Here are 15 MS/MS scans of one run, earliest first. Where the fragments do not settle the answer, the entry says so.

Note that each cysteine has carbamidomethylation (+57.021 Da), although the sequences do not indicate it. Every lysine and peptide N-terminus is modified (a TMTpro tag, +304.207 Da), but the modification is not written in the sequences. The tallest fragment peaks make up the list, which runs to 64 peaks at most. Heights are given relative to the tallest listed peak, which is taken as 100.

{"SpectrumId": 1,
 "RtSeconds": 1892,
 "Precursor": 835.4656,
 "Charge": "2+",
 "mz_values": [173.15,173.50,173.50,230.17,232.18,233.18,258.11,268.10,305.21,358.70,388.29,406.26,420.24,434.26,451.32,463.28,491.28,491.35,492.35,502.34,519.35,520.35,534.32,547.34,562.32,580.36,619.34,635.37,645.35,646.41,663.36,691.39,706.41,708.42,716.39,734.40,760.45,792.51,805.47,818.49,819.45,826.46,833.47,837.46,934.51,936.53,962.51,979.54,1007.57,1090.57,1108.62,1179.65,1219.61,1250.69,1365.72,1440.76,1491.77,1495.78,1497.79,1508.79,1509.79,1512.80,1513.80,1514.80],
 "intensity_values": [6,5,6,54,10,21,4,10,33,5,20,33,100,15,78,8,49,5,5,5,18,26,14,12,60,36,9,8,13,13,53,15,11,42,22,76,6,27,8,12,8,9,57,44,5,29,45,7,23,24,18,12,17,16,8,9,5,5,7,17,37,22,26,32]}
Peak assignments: 258.11: internal-EQ, 305.21: cleaved tag, 420.24: b1, 451.32: y1, 463.28: a2, 491.28: b2, 534.32: a3, 562.32: b3, 580.36: y2, 635.37: a4, 645.35: b4-H2O, 663.36: b4, 691.39: y3-NH3, 706.41: a5, 708.42: y3, 716.39: b5-H2O, 734.40: b5, 805.47: a6, 819.45: y4-H2O, 826.46: precursor-H2O++, 833.47: b6, 837.46: y4, 934.51: a7, 936.53: y5, 962.51: b7, 1007.57: y6, 1090.57: b8, 1108.62: y7, 1179.65: y8, 1219.61: b9, 1250.69: y9
Possible identities:
  DAATAVEQEK [99%]
Modified residues: only the fixed ones; Theoretical neutral mass: 1668.9180 Da; Intensity explained: 65%; Taxon: Rattus norvegicus; Neutral mass: 1668.917 Da; Order taken from the database: none

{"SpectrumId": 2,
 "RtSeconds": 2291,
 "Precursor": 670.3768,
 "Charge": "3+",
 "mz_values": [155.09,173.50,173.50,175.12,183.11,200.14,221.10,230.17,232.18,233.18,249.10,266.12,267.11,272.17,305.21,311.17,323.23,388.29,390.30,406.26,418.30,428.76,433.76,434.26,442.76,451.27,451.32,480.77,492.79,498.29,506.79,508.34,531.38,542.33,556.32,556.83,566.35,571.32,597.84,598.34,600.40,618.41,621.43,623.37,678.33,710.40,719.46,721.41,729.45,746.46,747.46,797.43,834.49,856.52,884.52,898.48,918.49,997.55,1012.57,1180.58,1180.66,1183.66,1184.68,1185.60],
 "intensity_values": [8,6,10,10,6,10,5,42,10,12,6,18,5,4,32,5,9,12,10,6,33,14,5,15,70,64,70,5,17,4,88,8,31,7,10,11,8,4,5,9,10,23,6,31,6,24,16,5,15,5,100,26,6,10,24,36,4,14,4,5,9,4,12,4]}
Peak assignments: 249.10: internal-EH-H2O, 266.12: internal-HQ, 267.11: internal-EH, 305.21: cleaved tag, 390.30: a1, 418.30: b1, 433.76: b5-H2O++, 442.76: b5++, 451.32: y1, 506.79: b6++, 531.38: b2, 556.32: b7++, 556.83: b7++ iso1, 566.35: y2, 597.84: b8-H2O++, 600.40: b3-H2O, 618.41: b3, 623.37: y3, 710.40: y4, 719.46: a4, 729.45: b4-H2O, 747.46: b4, 797.43: y5, 856.52: a5, 884.52: b5, 898.48: y6, 997.55: y7, 1012.57: b6
Possible identities:
  LLSEHQVTSSGDK [99%]
Modified residues: only the fixed ones; Theoretical neutral mass: 2008.1086 Da; Intensity explained: 67%; Taxon: Rattus norvegicus; Neutral mass: 2008.109 Da; Order taken from the database: none

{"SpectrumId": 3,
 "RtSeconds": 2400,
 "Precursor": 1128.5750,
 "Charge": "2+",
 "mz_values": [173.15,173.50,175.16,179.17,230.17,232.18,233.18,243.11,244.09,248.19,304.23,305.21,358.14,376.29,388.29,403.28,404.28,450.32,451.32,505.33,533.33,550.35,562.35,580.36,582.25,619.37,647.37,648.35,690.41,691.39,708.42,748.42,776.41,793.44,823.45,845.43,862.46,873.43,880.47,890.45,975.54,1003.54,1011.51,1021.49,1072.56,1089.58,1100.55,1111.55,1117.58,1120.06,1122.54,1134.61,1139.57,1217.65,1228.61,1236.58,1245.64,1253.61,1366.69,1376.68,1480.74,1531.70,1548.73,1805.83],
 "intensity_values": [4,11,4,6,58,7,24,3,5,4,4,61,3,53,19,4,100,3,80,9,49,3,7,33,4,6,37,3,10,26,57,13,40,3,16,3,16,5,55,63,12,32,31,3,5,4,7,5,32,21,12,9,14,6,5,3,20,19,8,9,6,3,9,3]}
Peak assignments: 243.11: internal-NQ, 244.09: internal-EN, 305.21: cleaved tag, 358.14: internal-NEN, 376.29: a1, 404.28: b1, 451.32: y1, 505.33: a2, 533.33: b2, 562.35: y2-H2O, 580.36: y2, 619.37: a3, 647.37: b3, 690.41: y3-H2O, 691.39: y3-NH3, 708.42: y3, 748.42: a4, 776.41: b4, 823.45: y4, 862.46: y5-H2O, 873.43: b5-NH3, 880.47: y5, 890.45: b5, 975.54: a6, 1003.54: b6, 1011.51: y6, 1089.58: a7, 1100.55: b7-NH3, 1117.58: b7, 1120.06: precursor-NH3++, 1122.54: y7-NH3, 1139.57: y7, 1217.65: a8, 1228.61: b8-NH3, 1236.58: y8-NH3, 1245.64: b8, 1253.61: y8, 1366.69: y9, 1376.68: b9, 1480.74: y10, 1531.70: b11-NH3, 1548.73: b11, 1805.83: b13
Possible identities:
  VENENLNQMGDQEK [99%]
Modified residues: only the fixed ones; Theoretical neutral mass: 2255.1349 Da; Intensity explained: 84%; Taxon: Rattus norvegicus; Neutral mass: 2255.135 Da; Order taken from the database: none

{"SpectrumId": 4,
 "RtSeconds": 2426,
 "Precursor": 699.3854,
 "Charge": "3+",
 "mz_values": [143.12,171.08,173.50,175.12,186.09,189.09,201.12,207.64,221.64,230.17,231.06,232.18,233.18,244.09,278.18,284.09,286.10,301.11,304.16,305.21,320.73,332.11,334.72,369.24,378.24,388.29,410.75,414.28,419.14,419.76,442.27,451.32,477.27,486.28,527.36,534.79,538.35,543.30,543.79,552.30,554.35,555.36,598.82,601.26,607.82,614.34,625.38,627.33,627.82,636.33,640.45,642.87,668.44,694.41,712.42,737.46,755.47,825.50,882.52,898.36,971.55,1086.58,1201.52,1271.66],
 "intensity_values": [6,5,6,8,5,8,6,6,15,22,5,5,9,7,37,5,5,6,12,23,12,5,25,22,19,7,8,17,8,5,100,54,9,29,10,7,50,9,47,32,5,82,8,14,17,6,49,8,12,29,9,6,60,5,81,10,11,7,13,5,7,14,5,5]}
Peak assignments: 171.08: internal-ST-H2O, 186.09: internal-QG, 189.09: internal-ST, 201.12: internal-LS, 221.64: b1++, 231.06: internal-DD, 244.09: internal-DQ, 278.18: b2++, 301.11: internal-DQG, 305.21: cleaved tag, 332.11: internal-TDD, 334.72: b3++, 369.24: b4-H2O++, 378.24: b4++, 414.28: a1, 419.14: internal-STDD, 419.76: b5-H2O++, 442.27: b1, 451.32: y1, 477.27: b6-H2O++, 486.28: b6++, 527.36: a2, 534.79: b7-H2O++, 538.35: y2, 543.79: b7++, 555.36: b2, 598.82: b8-H2O++, 607.82: b8++, 625.38: y3, 627.33: b9-H2O++, 627.82: b9-NH3++, 636.33: b9++, 640.45: a3, 668.44: b3, 694.41: y4-H2O, 712.42: y4, 737.46: b4-H2O, 755.47: b4, 825.50: y5, 882.52: y6, 971.55: b6, 1086.58: b7, 1271.66: b9
Possible identities:
  HLLSTDDQGLSSSK [99%]
Modified residues: only the fixed ones; Theoretical neutral mass: 2095.1406 Da; Intensity explained: 83%; Neutral mass: 2095.134 Da; Order taken from the database: T5-D6

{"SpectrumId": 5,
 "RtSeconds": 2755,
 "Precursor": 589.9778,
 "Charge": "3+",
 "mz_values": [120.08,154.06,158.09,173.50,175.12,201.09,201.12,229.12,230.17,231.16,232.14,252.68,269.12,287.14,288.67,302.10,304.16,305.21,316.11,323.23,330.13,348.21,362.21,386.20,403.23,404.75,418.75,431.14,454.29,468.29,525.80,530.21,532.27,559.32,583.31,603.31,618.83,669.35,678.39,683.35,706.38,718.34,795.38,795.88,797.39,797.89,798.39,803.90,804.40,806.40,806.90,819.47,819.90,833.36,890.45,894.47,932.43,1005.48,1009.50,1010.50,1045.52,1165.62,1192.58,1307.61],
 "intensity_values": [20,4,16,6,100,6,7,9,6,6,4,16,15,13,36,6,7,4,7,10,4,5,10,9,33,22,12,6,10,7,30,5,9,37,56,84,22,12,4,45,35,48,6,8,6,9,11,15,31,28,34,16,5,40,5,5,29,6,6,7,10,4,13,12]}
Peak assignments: 120.08: imm(F), 158.09: y1-NH3, 175.12: y1, 201.09: internal-AE, 201.12: internal-EV-CO, 229.12: internal-EV, 231.16: b1++, 287.14: y2-NH3, 288.67: b2++, 302.10: internal-DDA, 304.16: y2, 305.21: cleaved tag, 316.11: internal-DAE, 330.13: internal-VDD, 362.21: b3++, 386.20: y3-NH3, 403.23: y3, 418.75: b4++, 431.14: internal-DDAE, 468.29: b5++, 525.80: b6++, 532.27: y4, 559.32: b2-NH3, 583.31: b7++, 603.31: y5, 618.83: b8++, 683.35: b9++, 706.38: b3-NH3, 718.34: y6, 819.47: b4-NH3, 833.36: y7, 932.43: y8, 1045.52: y9, 1165.62: b7, 1192.58: y10, 1307.61: y11
Possible identities:
  RDFLVDDAEVER [99%]
Modified residues: only the fixed ones; Theoretical neutral mass: 1766.9124 Da; Intensity explained: 73%; Taxon: Rattus norvegicus; Neutral mass: 1766.912 Da; Order taken from the database: none

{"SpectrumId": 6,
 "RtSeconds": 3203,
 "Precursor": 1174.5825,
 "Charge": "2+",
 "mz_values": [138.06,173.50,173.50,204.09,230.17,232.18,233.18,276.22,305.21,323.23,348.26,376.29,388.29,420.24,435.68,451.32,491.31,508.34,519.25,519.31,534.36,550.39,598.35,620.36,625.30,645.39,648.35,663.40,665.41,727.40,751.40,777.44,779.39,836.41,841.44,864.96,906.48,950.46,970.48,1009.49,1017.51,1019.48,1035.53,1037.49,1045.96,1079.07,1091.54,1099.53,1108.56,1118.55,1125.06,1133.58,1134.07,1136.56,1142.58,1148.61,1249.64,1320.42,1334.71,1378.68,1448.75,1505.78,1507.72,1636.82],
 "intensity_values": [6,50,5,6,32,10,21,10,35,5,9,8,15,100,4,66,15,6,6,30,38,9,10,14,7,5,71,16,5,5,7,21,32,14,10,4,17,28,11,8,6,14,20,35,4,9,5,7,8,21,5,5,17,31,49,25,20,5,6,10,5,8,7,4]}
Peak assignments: 305.21: cleaved tag, 420.24: b1, 451.32: y1, 491.31: a2, 519.31: b2, 534.36: y2-CH4SO, 598.35: y2, 620.36: a3, 648.35: b3, 663.40: y3-CH4SO, 727.40: y3, 751.40: a4, 777.44: y4-CH4SO, 779.39: b4, 836.41: b5, 841.44: y4, 906.48: y5-CH4SO, 950.46: b6, 970.48: y5, 1009.49: a7, 1019.48: b7-H2O, 1035.53: y6-CH4SO, 1037.49: b7, 1099.53: y6, 1108.56: a8, 1118.55: b8-H2O, 1136.56: b8, 1142.58: precursor-CH4SO++, 1148.61: y7-CH4SO, 1249.64: b9, 1334.71: y9-CH4SO, 1378.68: b10, 1448.75: y10-CH4SO, 1505.78: y11-CH4SO, 1507.72: b11, 1636.82: y12-CH4SO
Possible identities:
  DVEMGNSVIEENEM[+15.9949]K [99%]
Modified residues: oxidation on M14; Theoretical neutral mass: 2347.1533 Da; Intensity explained: 75%; Taxon: Rattus norvegicus; Neutral mass: 2347.150 Da; Order taken from the database: none

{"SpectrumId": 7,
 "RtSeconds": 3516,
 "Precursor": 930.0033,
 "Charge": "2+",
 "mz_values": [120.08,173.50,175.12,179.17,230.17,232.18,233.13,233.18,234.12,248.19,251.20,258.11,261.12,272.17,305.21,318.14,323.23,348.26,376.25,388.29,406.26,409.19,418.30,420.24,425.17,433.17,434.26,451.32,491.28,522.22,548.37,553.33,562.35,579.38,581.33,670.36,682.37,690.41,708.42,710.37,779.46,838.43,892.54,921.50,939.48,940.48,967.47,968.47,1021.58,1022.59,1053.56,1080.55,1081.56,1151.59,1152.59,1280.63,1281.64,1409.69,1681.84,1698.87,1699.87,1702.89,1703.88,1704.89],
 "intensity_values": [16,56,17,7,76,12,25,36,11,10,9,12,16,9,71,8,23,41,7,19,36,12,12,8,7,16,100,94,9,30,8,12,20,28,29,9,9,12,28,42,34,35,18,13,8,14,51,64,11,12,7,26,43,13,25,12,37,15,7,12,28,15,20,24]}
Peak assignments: 120.08: imm(F), 258.11: internal-EQ, 305.21: cleaved tag, 406.26: a1, 434.26: b1, 451.32: y1, 553.33: a2, 562.35: y2-NH3, 579.38: y2, 581.33: b2, 682.37: a3, 690.41: y3-H2O, 708.42: y3, 710.37: b3, 779.46: y4, 838.43: b4, 892.54: y5, 921.50: precursor-NH3++, 939.48: a5, 967.47: b5, 1021.58: y6, 1022.59: y6 iso1, 1080.55: b6, 1151.59: b7, 1280.63: b8
Possible identities:
  EFEQELAEQK [99%]
Modified residues: only the fixed ones; Theoretical neutral mass: 1857.9969 Da; Intensity explained: 48%; Neutral mass: 1857.992 Da; Order taken from the database: none

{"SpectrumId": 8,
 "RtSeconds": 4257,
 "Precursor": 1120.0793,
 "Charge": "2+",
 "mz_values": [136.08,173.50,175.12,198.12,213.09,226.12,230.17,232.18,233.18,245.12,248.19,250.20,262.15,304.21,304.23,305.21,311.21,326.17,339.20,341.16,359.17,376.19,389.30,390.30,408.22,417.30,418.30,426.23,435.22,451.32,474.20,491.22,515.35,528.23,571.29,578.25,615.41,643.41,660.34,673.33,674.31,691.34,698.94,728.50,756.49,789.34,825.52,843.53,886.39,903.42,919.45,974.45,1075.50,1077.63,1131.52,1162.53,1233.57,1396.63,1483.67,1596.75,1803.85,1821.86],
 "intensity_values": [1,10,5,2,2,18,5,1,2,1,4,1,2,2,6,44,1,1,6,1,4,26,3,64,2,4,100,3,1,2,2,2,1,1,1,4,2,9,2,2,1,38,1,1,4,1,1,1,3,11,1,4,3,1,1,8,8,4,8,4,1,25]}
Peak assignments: 136.08: imm(Y), 175.12: y1, 198.12: internal-PQ-CO, 213.09: internal-PD, 226.12: internal-PQ, 245.12: y2-NH3, 262.15: y2, 305.21: cleaved tag, 326.17: internal-PDL, 339.20: internal-PQI, 359.17: y3-NH3, 376.19: y3, 390.30: a1, 418.30: b1, 426.23: internal-PQIS, 435.22: internal-ISYA, 474.20: y4-NH3, 491.22: y4, 515.35: b2, 528.23: internal-PDLSD, 578.25: y5, 615.41: a3, 643.41: b3, 660.34: internal-PQISYA, 673.33: y6-H2O, 674.31: y6-NH3, 691.34: y6, 728.50: a4, 756.49: b4, 789.34: y7-NH3, 825.52: b5-H2O, 843.53: b5, 886.39: y8-NH3, 903.42: y8, 974.45: y9, 1075.50: y10, 1077.63: b7, 1162.53: y11, 1233.57: y12, 1396.63: y13, 1483.67: y14, 1596.75: y15, 1803.85: y17-H2O, 1821.86: y17
Possible identities:
  IPQISYASTAPDLSDNSR [99%]
Modified residues: only the fixed ones; Theoretical neutral mass: 2238.1453 Da; Intensity explained: 90%; Taxon: Rattus norvegicus; Neutral mass: 2238.144 Da; Order taken from the database: P11-D12

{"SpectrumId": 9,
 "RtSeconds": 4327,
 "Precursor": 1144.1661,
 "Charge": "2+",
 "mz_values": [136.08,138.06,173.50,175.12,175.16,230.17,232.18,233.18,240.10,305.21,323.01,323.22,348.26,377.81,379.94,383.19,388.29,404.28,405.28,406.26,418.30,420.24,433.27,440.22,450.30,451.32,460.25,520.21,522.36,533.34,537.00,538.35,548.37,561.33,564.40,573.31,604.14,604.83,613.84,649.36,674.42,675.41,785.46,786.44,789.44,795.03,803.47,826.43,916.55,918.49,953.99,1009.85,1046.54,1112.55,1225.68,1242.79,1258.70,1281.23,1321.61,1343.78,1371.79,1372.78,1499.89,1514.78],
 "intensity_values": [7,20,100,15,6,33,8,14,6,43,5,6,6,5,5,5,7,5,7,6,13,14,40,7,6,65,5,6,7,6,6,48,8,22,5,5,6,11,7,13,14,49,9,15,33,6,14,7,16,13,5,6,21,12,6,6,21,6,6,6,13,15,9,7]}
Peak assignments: 305.21: cleaved tag, 405.28: a1, 433.27: b1, 451.32: y1, 533.34: a2, 538.35: y2, 561.33: b2, 674.42: b3, 675.41: y3, 785.46: y4-H2O, 786.44: y4-NH3, 789.44: b4, 803.47: y4, 916.55: y5, 918.49: b5, 1046.54: b6, 1258.70: b8, 1343.78: a9, 1371.79: b9, 1372.78: b9 iso1
Possible identities:
  QQLDEQVLLLQHSK [99%]
Modified residues: only the fixed ones; Theoretical neutral mass: 2286.3193 Da; Intensity explained: 51%; Neutral mass: 2286.318 Da; Order taken from the database: V7-L8

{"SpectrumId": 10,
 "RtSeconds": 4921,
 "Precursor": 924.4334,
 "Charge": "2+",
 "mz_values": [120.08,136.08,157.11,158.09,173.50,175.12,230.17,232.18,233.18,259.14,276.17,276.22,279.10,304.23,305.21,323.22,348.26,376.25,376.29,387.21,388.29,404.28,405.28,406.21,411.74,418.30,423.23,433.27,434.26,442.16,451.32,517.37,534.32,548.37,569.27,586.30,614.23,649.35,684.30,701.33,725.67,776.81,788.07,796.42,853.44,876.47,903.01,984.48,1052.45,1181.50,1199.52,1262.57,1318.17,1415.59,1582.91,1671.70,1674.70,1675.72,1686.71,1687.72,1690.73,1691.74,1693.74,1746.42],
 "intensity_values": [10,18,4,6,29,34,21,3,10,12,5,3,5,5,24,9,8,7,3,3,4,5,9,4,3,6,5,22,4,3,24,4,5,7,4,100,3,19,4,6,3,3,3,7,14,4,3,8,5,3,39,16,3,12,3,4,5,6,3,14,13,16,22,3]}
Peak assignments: 120.08: imm(F), 136.08: imm(Y), 157.11: y1-H2O, 158.09: y1-NH3, 175.12: y1, 259.14: y2-NH3, 276.17: y2, 279.10: internal-YD, 305.21: cleaved tag, 405.28: a1, 406.21: y3-NH3, 423.23: y3, 433.27: b1, 442.16: internal-YDY, 534.32: b2, 569.27: y4-NH3, 586.30: y4, 649.35: b3, 684.30: y5-NH3, 701.33: y5, 796.42: b4, 853.44: b5, 984.48: b6, 1052.45: y8, 1181.50: y9-H2O, 1199.52: y9, 1262.57: b8, 1415.59: y11
Possible identities:
  QTDFGMYDYFTR [99%]
Modified residues: only the fixed ones; Theoretical neutral mass: 1846.8521 Da; Intensity explained: 60%; Neutral mass: 1846.852 Da; Order taken from the database: none

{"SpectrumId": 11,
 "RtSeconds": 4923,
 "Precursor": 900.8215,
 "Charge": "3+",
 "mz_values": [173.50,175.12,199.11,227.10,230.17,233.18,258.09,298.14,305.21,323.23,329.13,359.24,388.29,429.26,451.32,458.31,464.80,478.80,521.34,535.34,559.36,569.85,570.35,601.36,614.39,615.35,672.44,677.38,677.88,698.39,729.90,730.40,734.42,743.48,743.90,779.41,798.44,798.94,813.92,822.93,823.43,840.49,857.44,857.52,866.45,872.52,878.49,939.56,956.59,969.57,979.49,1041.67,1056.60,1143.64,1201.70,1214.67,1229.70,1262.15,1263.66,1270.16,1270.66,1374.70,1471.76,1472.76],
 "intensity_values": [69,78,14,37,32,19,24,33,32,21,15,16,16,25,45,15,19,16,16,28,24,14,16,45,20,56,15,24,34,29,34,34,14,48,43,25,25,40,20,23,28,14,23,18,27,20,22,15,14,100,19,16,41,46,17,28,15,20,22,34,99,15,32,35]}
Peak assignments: 175.12: y1, 199.11: internal-PE-CO, 227.10: internal-PE, 258.09: internal-CP, 298.14: internal-PEA, 305.21: cleaved tag, 329.13: internal-PCA, 359.24: y3, 429.26: b5++, 458.31: y4, 478.80: b6++, 535.34: b7++, 559.36: y5, 614.39: b3-NH3, 615.35: b8++, 672.44: y6, 743.48: y7, 743.90: b10++, 779.41: b11++, 813.92: b12-H2O++, 822.93: b12++, 823.43: b12++ iso1, 840.49: b5-NH3, 857.44: b13-H2O++, 857.52: b5, 866.45: b13++, 872.52: y8, 939.56: b6-NH3, 956.59: b6, 969.57: y9, 979.49: b15++, 1056.60: y10, 1143.64: y11, 1201.70: a8, 1214.67: y12, 1229.70: b8, 1374.70: y13, 1471.76: y14, 1472.76: y14 iso1
Possible identities:
  GLRPEVICPCASSPEALTVAIR [99%]
Modified residues: only the fixed ones; Theoretical neutral mass: 2699.4423 Da; Intensity explained: 60%; Neutral mass: 2699.443 Da; Order taken from the database: G1-E5, A20-I21

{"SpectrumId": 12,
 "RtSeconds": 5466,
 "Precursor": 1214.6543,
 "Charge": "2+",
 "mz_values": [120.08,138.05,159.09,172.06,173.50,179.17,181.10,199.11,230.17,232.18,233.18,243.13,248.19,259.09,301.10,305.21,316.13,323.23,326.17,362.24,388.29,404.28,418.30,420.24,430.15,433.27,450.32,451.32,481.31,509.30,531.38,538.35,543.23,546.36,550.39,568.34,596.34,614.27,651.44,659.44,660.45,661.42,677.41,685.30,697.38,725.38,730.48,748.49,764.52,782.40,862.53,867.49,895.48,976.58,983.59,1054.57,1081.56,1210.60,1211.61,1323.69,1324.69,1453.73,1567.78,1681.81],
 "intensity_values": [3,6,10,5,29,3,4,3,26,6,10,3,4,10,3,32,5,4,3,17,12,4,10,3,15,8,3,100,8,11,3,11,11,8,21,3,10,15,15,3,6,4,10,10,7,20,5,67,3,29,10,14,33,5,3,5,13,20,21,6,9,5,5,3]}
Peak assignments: 120.08: imm(F), 159.09: imm(W), 181.10: internal-PT-H2O, 199.11: internal-PT, 243.13: internal-EI, 305.21: cleaved tag, 316.13: internal-WE, 362.24: b1, 451.32: y1, 481.31: a2, 509.30: b2, 550.39: y2, 568.34: a3, 596.34: b3, 651.44: y3, 697.38: a4, 725.38: b4, 730.48: y4-H2O, 748.49: y4, 782.40: b5, 862.53: y5, 867.49: a6, 895.48: b6, 976.58: y6, 1081.56: b7, 1210.60: b8, 1211.61: b8 iso1, 1323.69: b9, 1324.69: b9 iso1
Possible identities:
  GFSEGLWEIENNPTVK [99%]
Modified residues: only the fixed ones; Theoretical neutral mass: 2427.2931 Da; Intensity explained: 65%; Taxon: Rattus norvegicus; Neutral mass: 2427.294 Da; Order taken from the database: none

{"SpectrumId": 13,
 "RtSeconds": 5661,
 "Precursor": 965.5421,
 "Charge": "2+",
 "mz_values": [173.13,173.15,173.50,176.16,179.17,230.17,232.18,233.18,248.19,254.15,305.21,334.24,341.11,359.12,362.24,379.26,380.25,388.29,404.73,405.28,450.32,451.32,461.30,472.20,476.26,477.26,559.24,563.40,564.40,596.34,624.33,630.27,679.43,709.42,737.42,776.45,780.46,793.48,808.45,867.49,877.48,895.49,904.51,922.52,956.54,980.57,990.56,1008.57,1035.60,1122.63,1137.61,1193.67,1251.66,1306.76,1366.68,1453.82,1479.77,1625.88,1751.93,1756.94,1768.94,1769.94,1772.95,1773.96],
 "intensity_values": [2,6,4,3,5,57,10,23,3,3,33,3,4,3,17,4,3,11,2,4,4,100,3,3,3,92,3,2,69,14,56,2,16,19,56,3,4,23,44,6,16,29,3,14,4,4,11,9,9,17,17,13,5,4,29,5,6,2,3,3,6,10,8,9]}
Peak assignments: 305.21: cleaved tag, 334.24: a1, 341.11: internal-END-H2O, 359.12: internal-END, 362.24: b1, 451.32: y1, 472.20: internal-LEND, 477.26: b2, 564.40: y2, 596.34: a3, 624.33: b3, 679.43: y3, 709.42: a4, 737.42: b4, 776.45: y4-NH3, 780.46: a5, 793.48: y4, 808.45: b5, 867.49: a6, 877.48: b6-H2O, 895.49: b6, 904.51: y5-H2O, 922.52: y5, 956.54: precursor-H2O++, 980.57: a7, 990.56: b7-H2O, 1008.57: b7, 1035.60: y6, 1122.63: y7, 1137.61: b8, 1193.67: y8, 1251.66: b9, 1306.76: y9, 1366.68: b10, 1453.82: y10, 1479.77: b11
Possible identities:
  GDFLASLENDIK [99%]
Modified residues: only the fixed ones; Theoretical neutral mass: 1929.0704 Da; Intensity explained: 79%; Neutral mass: 1929.070 Da; Order taken from the database: none

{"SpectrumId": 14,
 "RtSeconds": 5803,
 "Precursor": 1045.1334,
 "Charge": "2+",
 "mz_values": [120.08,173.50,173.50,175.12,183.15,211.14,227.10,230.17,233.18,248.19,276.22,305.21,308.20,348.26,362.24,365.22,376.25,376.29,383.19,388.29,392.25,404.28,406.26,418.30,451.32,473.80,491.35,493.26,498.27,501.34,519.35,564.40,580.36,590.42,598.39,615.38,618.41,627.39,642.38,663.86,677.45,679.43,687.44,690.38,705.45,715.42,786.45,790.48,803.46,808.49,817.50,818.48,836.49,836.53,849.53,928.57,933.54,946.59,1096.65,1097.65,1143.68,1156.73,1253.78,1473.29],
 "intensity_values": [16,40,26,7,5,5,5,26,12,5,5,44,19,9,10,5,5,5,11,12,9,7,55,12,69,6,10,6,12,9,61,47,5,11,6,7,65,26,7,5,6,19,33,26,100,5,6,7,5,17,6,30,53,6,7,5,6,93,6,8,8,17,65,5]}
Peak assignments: 183.15: internal-PL-CO, 211.14: internal-PL, 305.21: cleaved tag, 308.20: internal-PPL, 365.22: internal-PLPG, 383.19: internal-PGLD, 406.26: b1, 451.32: y1, 491.35: a2, 501.34: b2-H2O, 519.35: b2, 564.40: y2, 590.42: a3, 618.41: b3, 627.39: y9++, 677.45: a4, 679.43: y3, 687.44: b4-H2O, 705.45: b4, 808.49: a5, 818.48: b5-H2O, 836.49: b5, 849.53: y5, 928.57: y6-H2O, 933.54: b6, 946.59: y6, 1143.68: b8, 1156.73: y8, 1253.78: y9
Possible identities:
  TLVSMPPLPGLDLK [99%]
Modified residues: only the fixed ones; Theoretical neutral mass: 2088.2514 Da; Intensity explained: 72%; Taxon: Rattus norvegicus; Neutral mass: 2088.252 Da; Order taken from the database: P7-L8, G10-L11

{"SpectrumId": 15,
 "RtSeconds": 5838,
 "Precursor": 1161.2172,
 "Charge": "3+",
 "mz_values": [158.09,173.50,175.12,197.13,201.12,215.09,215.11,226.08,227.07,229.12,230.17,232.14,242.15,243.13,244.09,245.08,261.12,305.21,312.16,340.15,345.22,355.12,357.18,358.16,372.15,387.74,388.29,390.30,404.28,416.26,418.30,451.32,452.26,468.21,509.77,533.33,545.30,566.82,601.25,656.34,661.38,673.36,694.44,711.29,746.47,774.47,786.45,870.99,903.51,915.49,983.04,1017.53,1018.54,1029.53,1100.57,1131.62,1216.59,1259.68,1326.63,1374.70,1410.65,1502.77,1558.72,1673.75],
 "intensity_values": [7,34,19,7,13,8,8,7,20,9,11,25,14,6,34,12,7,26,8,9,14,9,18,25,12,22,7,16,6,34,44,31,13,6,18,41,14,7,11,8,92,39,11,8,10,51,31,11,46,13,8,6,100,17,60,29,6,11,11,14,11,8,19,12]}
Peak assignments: 158.09: y1-NH3, 175.12: y1, 201.12: internal-DL-CO, 215.11: y2-NH3, 227.07: internal-ED-H2O, 229.12: internal-DL, 232.14: y2, 242.15: internal-QI, 243.13: internal-IE, 244.09: internal-DQ, 245.08: internal-ED, 305.21: cleaved tag, 340.15: internal-IED-H2O, 345.22: y3, 357.18: internal-DQI, 358.16: internal-IED, 372.15: internal-QDQ, 390.30: a1, 416.26: y4, 418.30: b1, 533.33: b2, 545.30: y5, 656.34: y6-NH3, 661.38: b3, 673.36: y6, 746.47: a4, 774.47: b4, 786.45: y7, 903.51: b5, 915.49: y8, 1018.54: b6, 1029.53: y9, 1100.57: y10, 1131.62: b7, 1259.68: b8, 1326.63: y12-H2O, 1374.70: b9, 1502.77: b10, 1558.72: y14-CH4SO, 1673.75: y15-CH4SO
Possible identities:
  IDQIEDLQDQLEDMM[+15.9949]EDANEIQEALGR [50%]
  IDQIEDLQDQLEDM[+15.9949]MEDANEIQEALGR [45%]
The doubt is over which residue is modified.
Taxon: Rattus norvegicus; Neutral mass: 3480.630 Da

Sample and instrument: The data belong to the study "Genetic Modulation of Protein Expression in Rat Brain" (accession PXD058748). Biological source: Rattus norvegicus. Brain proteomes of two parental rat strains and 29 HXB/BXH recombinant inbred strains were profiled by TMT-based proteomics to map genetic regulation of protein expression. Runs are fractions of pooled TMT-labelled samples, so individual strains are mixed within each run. Protease used: trypsin. Measured on Orbitrap Fusion (HCD).